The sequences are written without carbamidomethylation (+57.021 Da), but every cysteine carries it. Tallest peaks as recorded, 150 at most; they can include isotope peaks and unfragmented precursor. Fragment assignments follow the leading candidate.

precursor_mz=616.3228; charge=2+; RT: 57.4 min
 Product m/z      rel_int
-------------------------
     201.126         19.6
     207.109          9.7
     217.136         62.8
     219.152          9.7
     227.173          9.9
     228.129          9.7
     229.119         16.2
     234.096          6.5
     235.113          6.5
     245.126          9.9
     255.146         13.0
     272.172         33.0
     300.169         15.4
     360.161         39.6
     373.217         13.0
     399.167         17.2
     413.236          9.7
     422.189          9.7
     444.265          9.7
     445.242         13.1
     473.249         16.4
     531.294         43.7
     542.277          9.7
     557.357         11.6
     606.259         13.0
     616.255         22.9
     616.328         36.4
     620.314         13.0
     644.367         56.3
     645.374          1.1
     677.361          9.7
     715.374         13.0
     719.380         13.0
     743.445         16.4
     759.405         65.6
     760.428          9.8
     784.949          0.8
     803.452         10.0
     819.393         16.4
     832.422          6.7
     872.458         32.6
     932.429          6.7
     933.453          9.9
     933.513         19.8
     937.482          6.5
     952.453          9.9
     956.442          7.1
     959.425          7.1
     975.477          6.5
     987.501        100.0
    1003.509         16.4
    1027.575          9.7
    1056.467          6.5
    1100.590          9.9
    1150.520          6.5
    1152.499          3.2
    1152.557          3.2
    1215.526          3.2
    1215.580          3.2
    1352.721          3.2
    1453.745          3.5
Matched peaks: y2 (272.172), y3 (373.217), y4 (444.265), y5 (531.294), y6 (644.367), y7 (759.405), y9 (987.501), y10 (1100.590), b3 (360.161), b4 (473.249), y2-NH3 (255.146), a2 (217.136), internal-LS (201.126), internal-LD (229.119), y6 isotope (645.374)
Peptide candidates: {"MLDIDLSATPR": "very high, 99%"}
Chemical formula: C52H90N14O18S
Share of listed intensity explained: 50%
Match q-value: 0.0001
Protein's organism: Oncorhynchus mykiss
Stretches of unproven order: P10-R11

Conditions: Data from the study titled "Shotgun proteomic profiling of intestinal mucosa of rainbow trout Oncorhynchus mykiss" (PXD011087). Derived from Oncorhynchus mykiss. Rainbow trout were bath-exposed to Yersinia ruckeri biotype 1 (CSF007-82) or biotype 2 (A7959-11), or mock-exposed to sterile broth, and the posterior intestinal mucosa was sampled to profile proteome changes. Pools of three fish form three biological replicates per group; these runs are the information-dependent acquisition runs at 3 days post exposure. Sample details: material: posterior intestinal mucosa; treatment: mock exposure (sterile tryptic soya broth); time: 3 days post exposure; extract: FASP tryptic digest. The enzyme used for digestion was trypsin. Source instrument: TripleTOF 5600.